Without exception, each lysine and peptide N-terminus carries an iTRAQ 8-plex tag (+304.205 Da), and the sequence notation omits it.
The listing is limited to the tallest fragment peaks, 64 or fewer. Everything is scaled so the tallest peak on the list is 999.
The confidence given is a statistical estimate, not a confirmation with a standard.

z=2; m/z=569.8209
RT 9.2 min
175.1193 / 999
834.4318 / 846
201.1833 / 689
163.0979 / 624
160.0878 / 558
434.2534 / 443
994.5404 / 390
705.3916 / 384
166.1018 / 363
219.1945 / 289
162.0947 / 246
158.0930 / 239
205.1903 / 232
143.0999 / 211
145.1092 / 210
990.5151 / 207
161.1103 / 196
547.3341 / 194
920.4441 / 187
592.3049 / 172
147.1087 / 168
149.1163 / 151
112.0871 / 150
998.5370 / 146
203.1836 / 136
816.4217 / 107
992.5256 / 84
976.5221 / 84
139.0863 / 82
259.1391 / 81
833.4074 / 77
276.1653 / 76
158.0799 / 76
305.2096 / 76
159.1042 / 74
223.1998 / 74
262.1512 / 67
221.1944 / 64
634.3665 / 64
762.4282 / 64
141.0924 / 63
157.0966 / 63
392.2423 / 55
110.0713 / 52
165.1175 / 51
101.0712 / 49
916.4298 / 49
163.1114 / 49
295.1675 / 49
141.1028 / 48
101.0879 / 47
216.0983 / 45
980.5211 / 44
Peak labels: 175.1193 is y1 +R, 276.1653 is y2 +T, 592.3049 is y5 +SQT, 705.3916 is y6 +L, 434.2534 is b1 +E, 547.3341 is b2 +L, 634.3665 is b3 +S, 762.4282 is b4 +Q, 158.0930 is y1-NH3, 259.1391 is y2-NH3, 101.0712 is immonium Q, 112.0871 is immonium R-NH3, 305.2096 is whole tag
Best match: ELSQTTR, firm, 99%
PTMs: only the fixed ones
Calculated monoisotopic mass: 1137.6297 Da
Intensity explained: 29%
Backbone bonds with an ion: 6 of 6
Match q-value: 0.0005
Measured neutral mass: 1137.627 Da

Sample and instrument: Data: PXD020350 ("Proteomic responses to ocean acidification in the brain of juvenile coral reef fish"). Taxonomy: Acanthochromis polyacanthus. The sample: material: whole brain; time: juvenile, 5 weeks old; extract: protein, tryptic peptides, SCX fractionated; mixed channels: control and elevated CO2 (short-term, long-term, inter-generational) for sensitive and tolerant parental phenotypes. Peptides were produced with trypsin as the protease. Acquisition instrument: Q Exactive HF.